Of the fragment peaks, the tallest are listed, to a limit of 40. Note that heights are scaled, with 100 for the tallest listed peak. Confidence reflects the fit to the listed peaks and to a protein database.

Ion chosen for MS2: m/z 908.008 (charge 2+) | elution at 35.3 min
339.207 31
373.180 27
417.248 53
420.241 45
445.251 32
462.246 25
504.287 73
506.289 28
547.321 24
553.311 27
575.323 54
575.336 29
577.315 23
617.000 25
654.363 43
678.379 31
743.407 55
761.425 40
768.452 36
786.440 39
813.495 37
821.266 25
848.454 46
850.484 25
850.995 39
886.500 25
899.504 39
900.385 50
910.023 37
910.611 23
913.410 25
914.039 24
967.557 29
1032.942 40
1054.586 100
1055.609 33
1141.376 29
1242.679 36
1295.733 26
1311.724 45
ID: DKFLASVSTVLTSKYR (prob. 0.50); DKFIASVSTVLTSKYR (prob. 0.50)
Leucine and isoleucine cannot be told apart here.
Precursor neutral mass: 1814.001 Da
Assigned peaks, taking the likeliest candidate: 1054.586 is y9, 504.287 is b4, 743.407 is b7-H2O, 575.323 is b5, 848.454 is b8, 1311.724 is y12, 654.363 is y5, 761.425 is b7, 899.504 is precursor-NH3^2+, 786.440 is y14^2+, 967.557 is y8, 373.180 is b3-H2O, 553.311 is y4, 850.484 is y15^2+

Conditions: Organism: Mus musculus. Digestion: none; peptides measured without protease treatment. The instrument used was timsTOF HT.